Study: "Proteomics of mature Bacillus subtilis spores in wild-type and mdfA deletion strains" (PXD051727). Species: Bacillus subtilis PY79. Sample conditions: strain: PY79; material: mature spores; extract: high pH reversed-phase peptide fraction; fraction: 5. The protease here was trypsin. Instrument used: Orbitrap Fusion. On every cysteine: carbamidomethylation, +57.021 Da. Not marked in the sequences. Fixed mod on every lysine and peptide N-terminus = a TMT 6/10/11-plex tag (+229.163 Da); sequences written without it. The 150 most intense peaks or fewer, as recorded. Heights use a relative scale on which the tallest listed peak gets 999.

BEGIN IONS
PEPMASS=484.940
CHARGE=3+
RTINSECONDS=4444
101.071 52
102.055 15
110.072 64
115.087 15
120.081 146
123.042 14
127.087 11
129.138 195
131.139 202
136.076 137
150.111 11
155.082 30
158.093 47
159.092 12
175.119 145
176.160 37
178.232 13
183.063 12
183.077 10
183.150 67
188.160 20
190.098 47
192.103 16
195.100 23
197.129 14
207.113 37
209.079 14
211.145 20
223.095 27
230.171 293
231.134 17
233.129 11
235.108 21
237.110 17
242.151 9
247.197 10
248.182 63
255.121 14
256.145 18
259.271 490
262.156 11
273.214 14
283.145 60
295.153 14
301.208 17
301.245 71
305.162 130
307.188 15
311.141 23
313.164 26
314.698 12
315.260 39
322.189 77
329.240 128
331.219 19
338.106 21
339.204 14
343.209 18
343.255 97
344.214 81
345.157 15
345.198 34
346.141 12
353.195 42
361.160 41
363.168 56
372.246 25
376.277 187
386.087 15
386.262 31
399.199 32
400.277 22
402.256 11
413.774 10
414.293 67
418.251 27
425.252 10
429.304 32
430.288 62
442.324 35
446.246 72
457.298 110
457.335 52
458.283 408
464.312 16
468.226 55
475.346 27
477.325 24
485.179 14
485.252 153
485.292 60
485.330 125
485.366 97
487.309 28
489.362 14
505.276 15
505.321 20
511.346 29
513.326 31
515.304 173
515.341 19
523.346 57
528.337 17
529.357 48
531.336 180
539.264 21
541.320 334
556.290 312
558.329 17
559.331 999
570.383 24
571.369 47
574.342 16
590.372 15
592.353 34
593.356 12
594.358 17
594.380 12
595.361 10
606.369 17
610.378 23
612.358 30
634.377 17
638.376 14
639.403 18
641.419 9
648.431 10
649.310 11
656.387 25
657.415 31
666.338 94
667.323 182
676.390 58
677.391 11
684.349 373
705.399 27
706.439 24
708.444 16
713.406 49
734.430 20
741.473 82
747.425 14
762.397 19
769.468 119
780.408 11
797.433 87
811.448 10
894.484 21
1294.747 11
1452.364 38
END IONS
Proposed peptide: VETPLQAYFR
Estimated probability: 99%
Other candidates: none in contention
Chemical formula: C65[13C]4H106N15[15N]O18
Monoisotopic mass: 1451.7976 Da
Backbone bonds with an ion: 8 of 9
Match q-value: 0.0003
Fragment ions:
- Q immonium, 101.071
- E immonium, 102.055
- F immonium, 120.081
- tag reporter, 129.138
- tag reporter, 131.139
- Y immonium, 136.076
- y_1-NH3, 158.093
- y_1, 175.119
- int PL-CO, 183.150
- int AY-CO, 207.113
- int PL, 211.145
- cleaved tag, 230.171
- int AY, 235.108
- int LQ, 242.151
- int YF-CO, 283.145
- a_1, 301.245
- y_2-NH3, 305.162
- int YF, 311.141
- y_2, 322.189
- b_1, 329.240
- int PLQ, 339.204
- int QAY, 363.168
- a_2, 430.288
- b_2, 458.283
- y_3-NH3, 468.226
- a_3, 531.336
- y_4-NH3, 539.264
- b_3-H2O, 541.320
- y_4, 556.290
- b_3, 559.331
- b_4-H2O, 638.376
- b_4, 656.387
- y_5-NH3, 667.323
- y_5, 684.349
- a_5, 741.473
- b_5, 769.468
- y_6-NH3, 780.408
- y_6, 797.433
- y_7, 894.484